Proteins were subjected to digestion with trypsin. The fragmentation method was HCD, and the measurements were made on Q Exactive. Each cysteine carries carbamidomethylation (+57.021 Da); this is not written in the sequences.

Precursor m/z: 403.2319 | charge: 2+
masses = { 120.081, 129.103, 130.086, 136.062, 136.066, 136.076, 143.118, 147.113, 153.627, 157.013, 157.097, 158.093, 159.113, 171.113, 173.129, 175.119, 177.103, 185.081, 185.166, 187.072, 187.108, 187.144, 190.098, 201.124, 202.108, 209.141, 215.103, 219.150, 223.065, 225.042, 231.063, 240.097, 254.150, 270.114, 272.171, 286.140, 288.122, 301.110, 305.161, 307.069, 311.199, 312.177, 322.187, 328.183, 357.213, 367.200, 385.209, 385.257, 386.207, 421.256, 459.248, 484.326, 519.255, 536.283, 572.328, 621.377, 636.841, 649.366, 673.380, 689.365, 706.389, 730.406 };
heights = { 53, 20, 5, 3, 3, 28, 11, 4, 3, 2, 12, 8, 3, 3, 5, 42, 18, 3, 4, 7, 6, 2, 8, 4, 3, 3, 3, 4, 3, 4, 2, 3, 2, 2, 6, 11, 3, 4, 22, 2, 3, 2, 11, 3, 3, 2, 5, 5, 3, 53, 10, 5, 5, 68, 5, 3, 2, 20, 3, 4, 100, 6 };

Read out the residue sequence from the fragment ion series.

Precursor at m/z 403.2319 and 2+, hence neutral mass 804.449 Da.

y series, reading in from the C-terminus, initial value water plus a proton (19.018):
y1 175.119: +156.101 = R
y2 322.187: +147.068 = F
y3 421.256: +99.069 = V
y4 536.283: +115.027 = D
y5 649.366: +113.083 = L/I
y6 706.389: +57.023 = G
Whole peptide (MH+) minus the last y ion: 99.07 = V

For the b series, read from the N-terminus and start from a proton (1.007):
b? 157.097: +156.090 = a gap that may be R, or G + V (this step gives no order)
b? 385.209: +228.112 = a gap that may be D + L/I, or E + V, or M + P (this step gives no order)
What remains between the final b ion and the whole peptide (MH+, less water)? 402.24 = residues not identified by this step

Calculated mass 804.449 Da; matched peptide VGIDVFR. These steps cannot tell L from I.

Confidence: 0.99
Assignments: F immonium = 120.08, a2 = 129.10, int. GI-CO = 143.12, b2 = 157.10, y1-NH3 = 158.09, int. GI = 171.11, y1 = 175.12, int. DV-CO = 187.11, int. DV = 215.10, int. GID = 286.14, y2-NH3 = 305.16, y2 = 322.19, a4 = 357.21, b4-H2O = 367.20, b4 = 385.21, y3 = 421.26, y4-NH3 = 519.26, y4 = 536.28, y5 = 649.37, y6-NH3 = 689.37, y6 = 706.39